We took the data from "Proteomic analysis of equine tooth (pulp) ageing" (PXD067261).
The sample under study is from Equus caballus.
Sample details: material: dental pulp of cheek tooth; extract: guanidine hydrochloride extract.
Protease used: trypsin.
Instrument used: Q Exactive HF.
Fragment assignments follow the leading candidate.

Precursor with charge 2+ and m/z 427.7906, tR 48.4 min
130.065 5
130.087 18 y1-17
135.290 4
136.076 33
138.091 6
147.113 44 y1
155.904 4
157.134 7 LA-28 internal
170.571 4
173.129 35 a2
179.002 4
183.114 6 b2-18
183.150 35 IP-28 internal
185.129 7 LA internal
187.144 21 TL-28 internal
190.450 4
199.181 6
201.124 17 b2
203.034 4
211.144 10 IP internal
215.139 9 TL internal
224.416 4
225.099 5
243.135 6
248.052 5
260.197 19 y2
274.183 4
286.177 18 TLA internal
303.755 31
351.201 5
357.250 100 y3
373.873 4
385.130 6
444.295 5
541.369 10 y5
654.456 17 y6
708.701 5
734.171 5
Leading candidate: VTLAIPLK
How sure: near certain
PTMs: none; Molecular formula: C41H75N9O10; Backbone bonds with an ion: 5 of 7; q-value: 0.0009; Residues whose order the peaks leave open: V1-T2, A4-I5